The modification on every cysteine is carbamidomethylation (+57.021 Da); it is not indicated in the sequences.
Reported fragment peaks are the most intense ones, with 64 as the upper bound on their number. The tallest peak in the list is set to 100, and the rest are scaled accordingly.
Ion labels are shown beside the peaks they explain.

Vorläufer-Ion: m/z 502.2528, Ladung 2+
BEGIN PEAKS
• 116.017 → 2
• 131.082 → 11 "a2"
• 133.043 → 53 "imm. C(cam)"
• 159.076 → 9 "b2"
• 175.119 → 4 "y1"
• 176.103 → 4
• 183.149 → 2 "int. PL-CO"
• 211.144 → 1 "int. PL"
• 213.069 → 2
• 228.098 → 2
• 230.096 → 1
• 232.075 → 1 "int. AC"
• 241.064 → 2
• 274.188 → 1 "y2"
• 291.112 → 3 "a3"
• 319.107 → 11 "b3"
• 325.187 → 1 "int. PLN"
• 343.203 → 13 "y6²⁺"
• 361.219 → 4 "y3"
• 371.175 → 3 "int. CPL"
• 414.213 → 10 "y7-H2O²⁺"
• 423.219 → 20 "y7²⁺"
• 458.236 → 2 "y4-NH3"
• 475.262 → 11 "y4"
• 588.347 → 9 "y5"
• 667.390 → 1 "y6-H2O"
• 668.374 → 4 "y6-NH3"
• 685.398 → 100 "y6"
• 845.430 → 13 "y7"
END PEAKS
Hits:
1. SACPLNSVR, 0.99
Mods: only the fixed ones
Monoisotopic mass: 1002.4917 Da
Precursor error: -0.6 ppm
Intensity explained: 96%
Bonds covered: 7 of 8
Order taken from the database: S1-A2

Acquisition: The sample: run type: standard. The fragments were produced by HCD. The sample consists of synthetic peptides.